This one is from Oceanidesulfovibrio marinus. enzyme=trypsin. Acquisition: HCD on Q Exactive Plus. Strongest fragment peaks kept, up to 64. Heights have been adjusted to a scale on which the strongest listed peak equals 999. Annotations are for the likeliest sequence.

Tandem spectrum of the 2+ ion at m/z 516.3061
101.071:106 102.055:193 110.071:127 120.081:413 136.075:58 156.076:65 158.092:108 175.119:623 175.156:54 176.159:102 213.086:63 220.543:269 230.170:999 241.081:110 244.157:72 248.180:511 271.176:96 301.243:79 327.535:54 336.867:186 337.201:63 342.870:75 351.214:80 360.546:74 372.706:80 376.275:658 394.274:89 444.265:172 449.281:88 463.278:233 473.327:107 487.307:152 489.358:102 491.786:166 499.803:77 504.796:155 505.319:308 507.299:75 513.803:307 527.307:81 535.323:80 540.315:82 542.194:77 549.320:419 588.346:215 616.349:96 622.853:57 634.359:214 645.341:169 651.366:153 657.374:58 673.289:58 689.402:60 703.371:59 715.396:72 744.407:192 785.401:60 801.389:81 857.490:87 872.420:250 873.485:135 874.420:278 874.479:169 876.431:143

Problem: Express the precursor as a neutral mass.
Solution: That works out to 1030.598 Da: (m/z − 1.00728) × 2.

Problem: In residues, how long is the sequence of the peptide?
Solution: Length: 7 residues.

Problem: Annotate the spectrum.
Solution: 175.12 [y1]; 588.35 [y5]; 703.37 [y6]; 444.27 [b2]; 645.34 [b4]; 744.41 [b5]; 857.49 [b6]; 158.09 [y1-NH3]; 271.18 [y2-NH3]; 301.24 [a1]; 507.30 [precursor-H2O++]; 230.17 [cleaved tag]

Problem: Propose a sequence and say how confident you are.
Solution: (+229.16)-VDNSVLR 98%

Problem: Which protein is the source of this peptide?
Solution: Dienelactone hydrolase domain-containing protein (E8L03_17895, A0ABX6NKX3), residues 320 to 326 (not unique: other genes encoding it, 1).

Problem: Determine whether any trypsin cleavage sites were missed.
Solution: Missed sites: 0.

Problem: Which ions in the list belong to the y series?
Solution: y1, y5 and y6.

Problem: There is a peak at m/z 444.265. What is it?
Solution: Ion b2 is the peak at m/z 444.265: the first 2 residues (VD), charge 1+.